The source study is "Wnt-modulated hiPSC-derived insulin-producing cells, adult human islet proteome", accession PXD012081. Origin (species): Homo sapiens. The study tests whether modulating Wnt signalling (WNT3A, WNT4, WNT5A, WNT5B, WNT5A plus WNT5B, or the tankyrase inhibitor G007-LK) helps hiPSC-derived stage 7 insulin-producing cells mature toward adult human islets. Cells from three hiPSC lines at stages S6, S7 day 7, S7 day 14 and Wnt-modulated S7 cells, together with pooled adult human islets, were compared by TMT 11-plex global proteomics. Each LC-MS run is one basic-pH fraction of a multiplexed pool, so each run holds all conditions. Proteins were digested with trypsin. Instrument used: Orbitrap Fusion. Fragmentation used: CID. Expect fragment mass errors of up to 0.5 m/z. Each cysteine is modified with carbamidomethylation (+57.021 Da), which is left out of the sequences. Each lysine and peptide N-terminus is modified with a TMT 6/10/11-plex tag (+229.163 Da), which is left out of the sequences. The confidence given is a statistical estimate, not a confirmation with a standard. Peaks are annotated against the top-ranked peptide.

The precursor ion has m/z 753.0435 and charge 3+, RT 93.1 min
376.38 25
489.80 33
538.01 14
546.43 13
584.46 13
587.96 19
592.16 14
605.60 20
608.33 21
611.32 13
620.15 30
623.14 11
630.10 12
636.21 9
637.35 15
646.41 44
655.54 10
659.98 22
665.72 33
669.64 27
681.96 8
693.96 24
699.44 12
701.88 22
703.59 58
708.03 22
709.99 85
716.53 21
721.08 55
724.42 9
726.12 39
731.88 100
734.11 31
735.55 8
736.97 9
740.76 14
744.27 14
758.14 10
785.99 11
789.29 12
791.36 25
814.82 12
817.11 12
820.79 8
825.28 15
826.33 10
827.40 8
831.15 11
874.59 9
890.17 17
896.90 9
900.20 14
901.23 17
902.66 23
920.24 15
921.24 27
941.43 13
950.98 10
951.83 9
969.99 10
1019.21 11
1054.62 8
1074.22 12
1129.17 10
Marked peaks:
mz,ion
376.38,y1
791.36,y4
489.80,b6^2
546.43,b7^2
620.15,b8^2
669.64,b9^2
734.11,b10^2
941.43,b13^2
Peptide candidates:
- TFTDHM(ox)LM(ox)VEWNDK (90%)
Formula: C94[13C]8H155N21[15N]2O30S2; Monoisotopic mass: 2256.0961 Da; Precursor mass error: +5.6 ppm; Share of listed intensity explained: 15%; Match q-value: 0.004; Protein's organism: Homo sapiens; Order not fixed by the main ion series: T1-M6, W11-D13